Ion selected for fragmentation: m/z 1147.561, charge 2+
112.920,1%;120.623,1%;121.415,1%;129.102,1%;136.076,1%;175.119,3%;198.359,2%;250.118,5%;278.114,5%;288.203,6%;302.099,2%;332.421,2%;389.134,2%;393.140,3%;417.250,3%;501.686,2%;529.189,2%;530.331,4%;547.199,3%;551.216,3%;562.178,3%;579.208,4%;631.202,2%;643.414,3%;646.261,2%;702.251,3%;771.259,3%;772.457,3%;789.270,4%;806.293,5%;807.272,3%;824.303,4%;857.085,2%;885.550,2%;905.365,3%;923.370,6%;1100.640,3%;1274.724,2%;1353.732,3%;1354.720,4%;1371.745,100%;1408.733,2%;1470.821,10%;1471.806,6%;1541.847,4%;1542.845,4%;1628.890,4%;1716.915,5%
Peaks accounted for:
mz,ion
175.119,y1 +R
288.203,y2 +L
417.250,y3 +E
530.331,y4 +L
643.414,y5 +I
772.457,y6 +E
885.550,y7 +I
1100.640,y9 +SQ
1371.745,y12 +PSS
1470.821,y13 +V
1541.847,y14 +A
1628.890,y15 +S
278.114,b2 +NY
393.140,b3 +D
579.208,b5 +GE
824.303,b8 +SSA
923.370,b9 +V
1353.732,y12-H2O
1354.720,y12-NH3
562.178,b5-NH3
806.293,b8-H2O
807.272,b8-NH3
905.365,b9-H2O
250.118,a2
302.099,internal DGE
136.076,immonium Y
1542.845,y14+i
Call: NYDGESSAVPSSSQIEILELR
Certainty: almost certain, 99%
Modified residues: none; Formula: C97H156N26O38; Monoisotopic mass: 2293.1074 Da; Bond coverage: 15 of 20; Measured neutral mass: 2293.107 Da

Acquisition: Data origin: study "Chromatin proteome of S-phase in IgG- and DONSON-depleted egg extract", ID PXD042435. Sampled organism(s): Xenopus laevis. Sample conditions: material: egg extract replicating chromatin; fraction: band 05. The peptides come from proteins digested with trypsin. For these measurements the instrument was Orbitrap Fusion Lumos.